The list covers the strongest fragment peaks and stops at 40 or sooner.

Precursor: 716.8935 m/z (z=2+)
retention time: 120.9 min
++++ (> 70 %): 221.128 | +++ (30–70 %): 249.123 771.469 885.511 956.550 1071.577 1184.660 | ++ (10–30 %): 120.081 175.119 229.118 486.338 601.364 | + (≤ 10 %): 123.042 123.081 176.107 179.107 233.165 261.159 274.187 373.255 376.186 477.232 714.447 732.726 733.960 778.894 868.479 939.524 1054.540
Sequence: TFLDANGLDLVVR
Confidence: very strong, 99%
PTMs: none
Chemical formula: C64H105N17O20
Calculated mass: 1431.7722 Da
Backbone bonds with an ion: 11 of 12
Protein: Serine/threonine-protein phosphatase 5 (CHLRE_07g326800v5, A8IHM8)
Protein's organism: Chlamydomonas reinhardtii
Observed mass: 1431.772 Da
Peak assignments: 120.081 is Imm-F, 175.119 is y1, 221.128 is a2, 229.118 is int LD, 233.165 is int FL-CO, 249.123 is b2, 261.159 is int FL, 274.187 is y2, 373.255 is y3, 376.186 is int FLD, 477.232 is b4, 486.338 is y4, 601.364 is y5, 714.447 is y6, 771.469 is y7, 868.479 is y8-NH3, 885.511 is y8, 939.524 is y9-NH3, 956.550 is y9, 1054.540 is y10-NH3, 1071.577 is y10, 1184.660 is y11

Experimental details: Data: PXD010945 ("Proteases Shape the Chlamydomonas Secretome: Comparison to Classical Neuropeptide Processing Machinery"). Sample origin: Chlamydomonas reinhardtii. The sample: material: soluble secretome of mating gametes; extract: SDS-PAGE gel slice, tryptic digest. Proteolysis was carried out with trypsin. Measurements were performed with Orbitrap Fusion as the instrument.